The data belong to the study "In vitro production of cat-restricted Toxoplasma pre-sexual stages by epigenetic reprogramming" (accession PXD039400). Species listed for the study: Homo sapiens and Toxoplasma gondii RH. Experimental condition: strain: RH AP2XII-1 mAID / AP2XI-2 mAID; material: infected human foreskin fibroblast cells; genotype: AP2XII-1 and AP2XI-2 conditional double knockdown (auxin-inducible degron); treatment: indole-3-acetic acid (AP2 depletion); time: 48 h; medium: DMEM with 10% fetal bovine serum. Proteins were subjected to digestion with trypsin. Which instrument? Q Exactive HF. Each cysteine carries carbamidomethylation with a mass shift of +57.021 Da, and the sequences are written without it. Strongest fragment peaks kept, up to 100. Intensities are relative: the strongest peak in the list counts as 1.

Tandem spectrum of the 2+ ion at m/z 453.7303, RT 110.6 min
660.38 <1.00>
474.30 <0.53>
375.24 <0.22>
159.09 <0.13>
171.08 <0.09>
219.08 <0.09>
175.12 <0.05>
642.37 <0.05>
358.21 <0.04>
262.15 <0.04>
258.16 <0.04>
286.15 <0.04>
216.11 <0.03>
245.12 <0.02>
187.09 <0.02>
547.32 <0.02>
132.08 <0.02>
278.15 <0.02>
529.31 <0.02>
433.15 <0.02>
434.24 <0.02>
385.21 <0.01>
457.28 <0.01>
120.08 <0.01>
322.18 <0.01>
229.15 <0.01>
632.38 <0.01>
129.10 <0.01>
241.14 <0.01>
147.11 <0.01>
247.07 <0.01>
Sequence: DMWVLSR (0.99)
Modifications: none
Elemental formula: C40H63N11O11S
Theoretical neutral mass: 905.4429 Da
Precursor error: +3.4 ppm
Share of listed intensity explained: 85%
Cleavages seen: 5 of 6
Observed mass: 905.446 Da
Stretches of unproven order: D1-M2
Assignments: 159.09 imm. W | 175.12 y1 | 219.08 a2 | 245.12 y2-NH3 | 247.07 b2 | 262.15 y2 | 322.18 y5-NH3²⁺ | 358.21 y3-NH3 | 375.24 y3 | 433.15 b3 | 457.28 y4-NH3 | 474.30 y4 | 642.37 y5-H2O | 660.38 y5